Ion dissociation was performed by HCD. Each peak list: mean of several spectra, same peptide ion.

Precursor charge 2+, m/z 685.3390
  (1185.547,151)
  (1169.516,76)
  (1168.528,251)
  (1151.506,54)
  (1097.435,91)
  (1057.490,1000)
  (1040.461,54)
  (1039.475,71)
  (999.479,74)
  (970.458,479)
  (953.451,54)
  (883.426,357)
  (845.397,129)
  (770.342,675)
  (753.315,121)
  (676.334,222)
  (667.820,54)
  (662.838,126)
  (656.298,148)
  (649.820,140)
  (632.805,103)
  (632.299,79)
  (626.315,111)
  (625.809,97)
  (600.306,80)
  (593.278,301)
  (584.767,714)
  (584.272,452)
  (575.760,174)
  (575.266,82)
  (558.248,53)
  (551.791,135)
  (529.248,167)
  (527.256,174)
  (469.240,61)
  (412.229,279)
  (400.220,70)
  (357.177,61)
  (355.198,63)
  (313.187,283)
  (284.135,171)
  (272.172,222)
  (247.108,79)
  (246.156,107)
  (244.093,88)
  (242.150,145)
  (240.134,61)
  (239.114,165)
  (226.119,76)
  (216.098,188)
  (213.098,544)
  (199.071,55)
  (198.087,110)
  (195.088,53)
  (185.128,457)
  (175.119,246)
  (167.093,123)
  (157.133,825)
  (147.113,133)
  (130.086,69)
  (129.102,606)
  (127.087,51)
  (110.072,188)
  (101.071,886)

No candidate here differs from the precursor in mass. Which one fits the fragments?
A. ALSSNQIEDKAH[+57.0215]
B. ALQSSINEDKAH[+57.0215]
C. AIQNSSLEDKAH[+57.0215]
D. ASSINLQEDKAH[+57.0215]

Chosen: B (ALQSSINEDKAH[+57.0215]). Series b and y, matched ions: 9 for A, 16 for B, 12 for C and 6 for D.

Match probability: 0.99
Peak identities: 101.071 = immonium Q, 110.072 = immonium H, 157.133 = a2, 185.128 = b2, 195.088 = y1-H2O, 198.087 = internal-QS-H2O, 213.098 = y1, 216.098 = internal-QS, 242.150 = internal-LQ, 244.093 = internal-NE, 284.135 = y2, 313.187 = b3, 357.177 = internal-INE, 400.220 = b4, 412.229 = y3, 469.240 = b5-H2O, 527.256 = y4, 529.248 = y9++, 584.272 = y10-H2O++, 584.767 = y10-NH3++, 593.278 = y10++, 649.820 = y11++, 656.298 = y5, 676.334 = precursor-H2O++, 753.315 = y6-NH3, 770.342 = y6, 883.426 = y7, 970.458 = y8, 1039.475 = y9-H2O, 1040.461 = y9-NH3, 1057.490 = y9, 1168.528 = y10-NH3, 1169.516 = y10-NH3 M+1, 1185.547 = y10